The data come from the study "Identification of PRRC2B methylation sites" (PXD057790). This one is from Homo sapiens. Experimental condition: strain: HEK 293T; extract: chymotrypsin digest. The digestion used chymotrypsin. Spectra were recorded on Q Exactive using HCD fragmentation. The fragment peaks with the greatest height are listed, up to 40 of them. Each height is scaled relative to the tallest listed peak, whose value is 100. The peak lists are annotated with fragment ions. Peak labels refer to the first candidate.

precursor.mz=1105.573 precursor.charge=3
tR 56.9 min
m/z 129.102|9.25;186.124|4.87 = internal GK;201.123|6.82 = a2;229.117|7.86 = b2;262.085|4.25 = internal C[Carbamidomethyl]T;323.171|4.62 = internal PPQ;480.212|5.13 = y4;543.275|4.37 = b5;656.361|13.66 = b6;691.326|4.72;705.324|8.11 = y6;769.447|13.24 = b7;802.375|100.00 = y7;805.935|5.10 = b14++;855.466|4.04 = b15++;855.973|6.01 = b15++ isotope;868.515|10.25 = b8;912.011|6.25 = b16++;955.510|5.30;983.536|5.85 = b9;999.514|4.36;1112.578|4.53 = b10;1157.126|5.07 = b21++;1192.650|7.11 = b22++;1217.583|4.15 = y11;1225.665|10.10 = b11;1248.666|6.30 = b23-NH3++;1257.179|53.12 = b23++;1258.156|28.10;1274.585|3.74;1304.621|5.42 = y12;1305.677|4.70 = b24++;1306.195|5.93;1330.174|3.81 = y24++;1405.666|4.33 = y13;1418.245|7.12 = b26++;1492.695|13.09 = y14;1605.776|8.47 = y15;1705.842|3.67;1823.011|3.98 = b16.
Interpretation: DLEGKIIVDELKQEVISTSSKAEPPQC[Carbamidomethyl]TSL (0.99)
Modifications: carbamidomethylation on C27 | Formula: C142H240N36O52S | Share of listed intensity explained: 84%